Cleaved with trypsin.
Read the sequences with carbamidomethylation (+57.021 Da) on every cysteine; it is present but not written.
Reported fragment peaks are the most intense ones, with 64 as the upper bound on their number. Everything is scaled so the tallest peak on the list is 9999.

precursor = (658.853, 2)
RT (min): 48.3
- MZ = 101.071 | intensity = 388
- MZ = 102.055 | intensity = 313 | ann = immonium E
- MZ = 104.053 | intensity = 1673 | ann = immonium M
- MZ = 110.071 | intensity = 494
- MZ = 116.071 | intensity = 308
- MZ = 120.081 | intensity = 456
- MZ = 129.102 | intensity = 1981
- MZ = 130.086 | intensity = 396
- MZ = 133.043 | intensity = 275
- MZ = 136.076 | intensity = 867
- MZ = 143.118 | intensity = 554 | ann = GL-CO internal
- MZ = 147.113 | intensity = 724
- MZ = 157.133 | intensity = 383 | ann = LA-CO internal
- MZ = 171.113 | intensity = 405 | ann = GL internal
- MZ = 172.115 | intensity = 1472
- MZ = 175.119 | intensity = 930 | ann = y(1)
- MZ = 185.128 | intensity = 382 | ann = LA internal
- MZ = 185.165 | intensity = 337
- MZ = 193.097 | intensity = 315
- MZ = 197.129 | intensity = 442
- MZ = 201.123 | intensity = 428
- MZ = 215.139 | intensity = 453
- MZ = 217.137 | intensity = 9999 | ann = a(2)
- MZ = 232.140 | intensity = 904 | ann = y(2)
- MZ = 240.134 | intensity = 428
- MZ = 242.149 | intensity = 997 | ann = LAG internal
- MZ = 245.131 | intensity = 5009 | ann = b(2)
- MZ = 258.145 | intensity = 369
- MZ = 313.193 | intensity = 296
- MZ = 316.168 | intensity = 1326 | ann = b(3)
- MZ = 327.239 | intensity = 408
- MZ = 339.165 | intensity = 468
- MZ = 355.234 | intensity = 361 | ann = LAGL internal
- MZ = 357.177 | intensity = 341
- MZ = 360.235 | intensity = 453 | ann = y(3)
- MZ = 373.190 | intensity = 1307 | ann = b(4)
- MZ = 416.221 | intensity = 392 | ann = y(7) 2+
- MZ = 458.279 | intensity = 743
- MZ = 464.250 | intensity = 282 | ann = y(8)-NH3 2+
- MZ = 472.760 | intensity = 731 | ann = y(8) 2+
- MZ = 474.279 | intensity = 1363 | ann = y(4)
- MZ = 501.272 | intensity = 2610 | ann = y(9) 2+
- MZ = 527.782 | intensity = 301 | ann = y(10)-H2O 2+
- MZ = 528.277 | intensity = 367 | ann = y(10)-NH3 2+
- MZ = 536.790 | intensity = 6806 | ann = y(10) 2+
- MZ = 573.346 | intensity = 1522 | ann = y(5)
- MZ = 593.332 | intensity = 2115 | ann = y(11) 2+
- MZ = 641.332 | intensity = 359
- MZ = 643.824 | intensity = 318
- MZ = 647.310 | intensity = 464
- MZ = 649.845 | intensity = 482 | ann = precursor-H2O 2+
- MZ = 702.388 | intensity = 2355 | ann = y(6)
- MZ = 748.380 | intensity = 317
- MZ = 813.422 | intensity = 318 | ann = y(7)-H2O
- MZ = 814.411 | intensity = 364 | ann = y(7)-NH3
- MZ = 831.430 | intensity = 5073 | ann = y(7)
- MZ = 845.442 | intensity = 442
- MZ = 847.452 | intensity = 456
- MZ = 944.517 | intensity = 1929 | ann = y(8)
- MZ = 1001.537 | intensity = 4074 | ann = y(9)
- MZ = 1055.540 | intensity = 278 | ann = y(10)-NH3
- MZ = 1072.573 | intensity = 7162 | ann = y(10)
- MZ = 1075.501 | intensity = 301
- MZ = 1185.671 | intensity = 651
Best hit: MLAGLEEVNKGR, 99%
PTMs: none; Chemical formula: C55H97N17O18S; Calculated mass: 1315.6918 Da; Share of listed intensity explained: 80%; Bonds covered: 11 of 11; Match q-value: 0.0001